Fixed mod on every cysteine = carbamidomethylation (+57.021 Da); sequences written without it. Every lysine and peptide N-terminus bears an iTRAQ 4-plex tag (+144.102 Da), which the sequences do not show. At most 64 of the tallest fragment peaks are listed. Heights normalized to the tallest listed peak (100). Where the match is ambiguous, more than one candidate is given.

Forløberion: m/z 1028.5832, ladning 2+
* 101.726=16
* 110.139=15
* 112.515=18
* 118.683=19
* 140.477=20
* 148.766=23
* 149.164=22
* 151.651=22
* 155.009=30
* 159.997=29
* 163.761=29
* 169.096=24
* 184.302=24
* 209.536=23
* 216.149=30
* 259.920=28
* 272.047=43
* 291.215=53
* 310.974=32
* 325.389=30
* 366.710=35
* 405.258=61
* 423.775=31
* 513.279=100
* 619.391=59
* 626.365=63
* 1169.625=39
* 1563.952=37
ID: AEPALLAAQEALDTLNK (prob. 90%)
Mods: only the fixed ones
Explained intensity: 38%
Bond coverage: 6 of 16
Protein match: Dynein axonemal heavy chain 17 (Dnah17, Q69Z23)
Protein positions: 3113-3129
Observed mass: 2055.152 Da
Fragment ions: y1 (291.215), y2 (405.258), y4 (619.391), b1 (216.149), b4 (513.279), b5 (626.365)

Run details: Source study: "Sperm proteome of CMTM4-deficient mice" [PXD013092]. The sample derives from Mus musculus. The proteins underwent trypsin digestion. Instrument: Q Exactive.